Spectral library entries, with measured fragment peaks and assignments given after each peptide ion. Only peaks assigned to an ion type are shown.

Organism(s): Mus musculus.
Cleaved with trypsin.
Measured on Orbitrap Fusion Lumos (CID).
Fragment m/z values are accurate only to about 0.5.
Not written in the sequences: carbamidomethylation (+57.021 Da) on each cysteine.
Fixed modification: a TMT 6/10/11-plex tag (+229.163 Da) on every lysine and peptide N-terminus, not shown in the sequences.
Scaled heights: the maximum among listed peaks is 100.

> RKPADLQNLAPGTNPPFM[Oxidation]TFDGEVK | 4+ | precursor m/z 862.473
376.27:11 <y1+>
475.30:11 <y2+>
476.27:4 <y2+ M+1>
513.97:4 <b5++>
604.36:4 <y3+>
661.40:12 <y4+>
662.44:5 <y4+ M+1>
748.12:16 <b9++>
757.13:63 <y11++>
759.75:9 <b17+++>
776.45:16 <y5+>
777.44:6 <y5+ M+1>
783.75:25 <b10++>
814.10:4 <y12++>
911.19:6 <b13++>
923.53:7 <y6+>
941.70:3 <y15++>
968.29:100 <b14++>
1139.12:9 <b17++>
Certainty: very strong